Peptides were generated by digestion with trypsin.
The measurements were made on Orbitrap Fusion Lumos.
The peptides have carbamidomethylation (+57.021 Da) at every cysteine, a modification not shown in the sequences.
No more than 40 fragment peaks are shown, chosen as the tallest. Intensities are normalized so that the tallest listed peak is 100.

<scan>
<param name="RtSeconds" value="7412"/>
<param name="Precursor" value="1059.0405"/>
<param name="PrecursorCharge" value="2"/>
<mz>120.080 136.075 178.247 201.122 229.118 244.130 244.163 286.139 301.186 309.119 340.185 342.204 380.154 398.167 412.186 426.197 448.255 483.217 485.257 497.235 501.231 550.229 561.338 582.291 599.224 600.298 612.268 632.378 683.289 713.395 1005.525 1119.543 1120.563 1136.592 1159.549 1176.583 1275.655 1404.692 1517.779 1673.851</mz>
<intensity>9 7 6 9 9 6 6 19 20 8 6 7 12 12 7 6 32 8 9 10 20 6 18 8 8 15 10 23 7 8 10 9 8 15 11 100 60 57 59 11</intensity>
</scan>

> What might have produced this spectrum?
DLGASGVLEVGNNMQAIFGPK 0.99

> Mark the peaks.
Imm-F (120.080), a2 (201.122), b2 (229.118), int SGV (244.130), y2 (244.163), b3 (286.139), y3 (301.186), int VLE (342.204), b5-H2O (426.197), y4 (448.255), b6-H2O (483.217), b6 (501.231), y5 (561.338), b7-H2O (582.291), b7 (600.298), y6 (632.378), y9 (1005.525), y11-NH3 (1159.549), y11 (1176.583), y12 (1275.655), y13 (1404.692), y14 (1517.779), y16 (1673.851)

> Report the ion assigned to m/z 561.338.
At m/z 561.338: y5, corresponding to the last 5 residues (IFGPK), charge 1+.

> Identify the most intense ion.
m/z 1176.583 is identified as y11, representing the last 11 residues (GNNMQAIFGPK), charge 1+.

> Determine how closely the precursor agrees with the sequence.
The computed m/z is 1059.0384; the error is therefore +2.0 ppm.

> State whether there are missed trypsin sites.
None were missed.